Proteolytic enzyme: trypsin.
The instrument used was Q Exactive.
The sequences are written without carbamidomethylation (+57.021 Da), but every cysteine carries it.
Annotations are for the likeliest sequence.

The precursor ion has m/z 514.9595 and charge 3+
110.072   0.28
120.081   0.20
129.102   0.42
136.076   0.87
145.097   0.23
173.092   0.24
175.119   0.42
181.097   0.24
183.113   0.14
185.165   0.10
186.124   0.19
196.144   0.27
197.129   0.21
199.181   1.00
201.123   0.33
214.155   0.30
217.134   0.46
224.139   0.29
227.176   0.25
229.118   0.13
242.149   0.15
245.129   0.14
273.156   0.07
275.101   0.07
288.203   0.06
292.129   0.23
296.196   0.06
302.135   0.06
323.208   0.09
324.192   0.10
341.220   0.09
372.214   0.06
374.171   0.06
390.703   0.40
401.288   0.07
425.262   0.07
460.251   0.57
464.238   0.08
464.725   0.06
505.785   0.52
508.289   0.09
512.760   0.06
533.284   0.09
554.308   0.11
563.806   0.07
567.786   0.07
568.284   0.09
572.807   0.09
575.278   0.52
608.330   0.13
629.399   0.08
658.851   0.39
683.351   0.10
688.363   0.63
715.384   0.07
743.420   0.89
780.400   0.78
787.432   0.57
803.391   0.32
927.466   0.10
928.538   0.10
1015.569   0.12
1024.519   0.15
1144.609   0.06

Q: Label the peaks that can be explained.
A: 175.119 = y1 +R, 533.284 = y4 +TWA, 743.420 = y6 +PL, 372.214 = y6^2, 928.538 = y8 +GK, 1015.569 = y9 +S, 508.289 = y9^2, 1144.609 = y10 +E, 572.807 = y10^2, 608.330 = y11^2 +A, 658.851 = y12^2 +T, 227.176 = b2 +LI, 563.806 = y10-18^2, 199.181 = a2, 273.156 = SGK internal, 302.135 = TAE internal

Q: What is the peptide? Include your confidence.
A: LITAESGKPLTWAR (99%)
Probably mixed in: EVYQPFPEEHLR (3+, m/z 515.26): 229.118 = b2, 288.203 = y2, 425.262 = y3, 554.308 = y4, 683.351 = y5, 780.400 = y6, 927.466 = y7, 1024.519 = y8